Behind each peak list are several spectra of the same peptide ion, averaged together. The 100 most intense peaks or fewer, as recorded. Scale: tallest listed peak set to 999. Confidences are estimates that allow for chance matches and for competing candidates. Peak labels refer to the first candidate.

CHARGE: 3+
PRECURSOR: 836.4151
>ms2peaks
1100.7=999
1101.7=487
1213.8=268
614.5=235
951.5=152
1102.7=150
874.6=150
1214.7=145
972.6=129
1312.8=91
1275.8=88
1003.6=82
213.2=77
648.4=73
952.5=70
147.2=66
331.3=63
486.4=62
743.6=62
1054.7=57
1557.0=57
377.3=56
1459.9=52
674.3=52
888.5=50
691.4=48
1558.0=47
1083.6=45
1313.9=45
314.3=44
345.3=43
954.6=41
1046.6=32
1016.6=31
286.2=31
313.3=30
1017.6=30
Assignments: y1 at 147.2, y5 at 614.5, y6 at 743.6, y7 at 874.6, y8 at 1003.6, y9 at 1100.7, y10 at 1213.8, y11 at 1312.8, y12 at 1459.9, y13 at 1557.0, b8 at 951.5, b18^2 at 1046.6, y2-NH3 at 286.2, y9-NH3 at 1083.6, b8 isotope at 952.5, y9 isotope at 1101.7, y10 isotope at 1214.7, y11 isotope at 1313.9, y13 isotope at 1558.0
Interpretation: FLQMSDDNPFVIPEMEPTLRK
Confidence: almost certain, 99%
Other candidates: -
Modifications: none; Molecular formula: C112H175N27O34S2; Monoisotopic mass: 2506.2236 Da; Bonds covered: 11 of 20

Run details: Taxon: Zea mays. The data were collected using HCD fragmentation. Low-resolution MS/MS; allow 0.5 m/z on fragment masses.